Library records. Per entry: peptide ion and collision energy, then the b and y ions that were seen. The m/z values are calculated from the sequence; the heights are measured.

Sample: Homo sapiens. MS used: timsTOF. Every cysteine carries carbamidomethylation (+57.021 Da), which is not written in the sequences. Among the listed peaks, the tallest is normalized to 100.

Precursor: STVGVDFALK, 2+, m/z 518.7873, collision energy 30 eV
331.234   93 y3, 478.302   40 y4, 593.329   100 y5, 692.398   82 y6, 749.419   91 y7
848.488   63 y8

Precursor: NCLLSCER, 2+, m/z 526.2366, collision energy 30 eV
275.081   18 b2, 304.162   35 y2, 388.165   67 b3, 464.192   31 y3, 551.224   51 y4
664.308   100 y5, 748.312   39 b6, 777.392   42 y6, 937.423   40 y7

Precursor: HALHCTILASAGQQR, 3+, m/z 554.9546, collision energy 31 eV
209.103   31 b2, 230.127   45 b4^2+, 310.142   25 b5^2+, 322.187   32 b3, 360.666   39 b6^2+
417.208   57 b7^2+, 431.236   20 y3, 459.246   32 b4, 473.750   48 b8^2+, 488.258   24 y4
509.269   16 b9^2+, 559.295   44 y5, 619.277   34 b5, 646.327   60 y6, 717.364   100 y7
720.325   32 b6, 830.448   53 y8, 833.409   17 b7, 943.532   18 y9, 946.493   14 b8
1044.580   20 y10

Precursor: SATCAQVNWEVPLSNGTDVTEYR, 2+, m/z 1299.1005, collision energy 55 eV
420.155   55 b4, 467.225   91 y3, 491.192   100 b5, 568.273   83 y4, 619.250   55 b6
667.341   37 y5, 718.319   46 b7, 832.362   17 b8, 883.416   13 y7, 940.437   42 y8
1018.441   45 b9, 1147.484   67 b10, 1246.552   75 b11, 1456.689   47 b13

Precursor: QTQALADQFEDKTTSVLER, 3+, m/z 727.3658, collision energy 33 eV
429.209   43 b4, 467.272   62 y8^2+, 524.785   32 y9^2+, 603.346   45 y5, 613.330   19 b6
704.394   47 y6, 728.357   35 b7, 738.852   62 b13^2+, 784.384   48 y13^2+, 805.441   6 y7
819.902   100 y14^2+, 876.444   46 y15^2+, 911.963   41 y16^2+, 933.536   34 y8, 1026.516   31 y18^2+
1324.674   13 y11

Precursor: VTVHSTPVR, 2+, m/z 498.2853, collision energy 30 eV
371.240   30 y3, 437.251   16 b4, 472.288   38 y4, 524.283   19 b5, 559.320   96 y5
625.330   62 b6, 696.379   100 y6, 795.447   75 y7, 896.495   23 y8

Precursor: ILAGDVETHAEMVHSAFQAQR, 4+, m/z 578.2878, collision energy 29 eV
649.342   41 y5, 698.372   20 b7, 720.379   60 y6, 807.411   62 y7, 944.470   8 y8
1006.966   100 y18^2+

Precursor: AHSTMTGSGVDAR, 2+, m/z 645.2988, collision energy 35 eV
246.156   83 y2, 296.135   36 b3, 397.183   62 b4, 528.224   60 b5, 604.305   61 y6
661.326   72 y7, 762.374   84 y8, 830.346   45 b9, 893.415   74 y9, 994.462   100 y10
1044.442   62 b11, 1081.494   30 y11

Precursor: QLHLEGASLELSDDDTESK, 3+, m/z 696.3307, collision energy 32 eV
375.201   46 b7^2+, 379.209   48 b3, 418.717   33 b8^2+, 448.678   33 y8^2+, 464.235   48 y4
475.259   8 b9^2+, 505.220   30 y9^2+, 539.780   100 b10^2+, 579.262   27 y5, 596.322   24 b11^2+
621.336   41 b5, 626.283   32 y11^2+, 678.357   41 b6, 694.289   22 y6, 697.352   42 b13^2+
749.394   27 b7, 809.316   41 y7, 836.426   51 b8, 896.348   62 y8, 949.510   25 b9
1009.432   27 y9, 1078.553   42 b10, 1138.475   35 y10, 1191.637   12 b11, 1251.559   21 y11

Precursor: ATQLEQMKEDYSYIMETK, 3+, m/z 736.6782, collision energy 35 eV
301.151   46 b3, 508.244   60 y4, 543.277   72 b5, 587.774   34 b10^2+, 621.328   5 y5
671.336   8 b6, 769.349   59 y12^2+, 784.391   41 y6, 833.379   33 y13^2+, 871.423   20 y7
897.900   75 y14^2+, 954.442   42 y15^2+, 1018.471   100 y16^2+, 1068.995   46 y17^2+, 1149.513   25 y9
1278.556   31 y10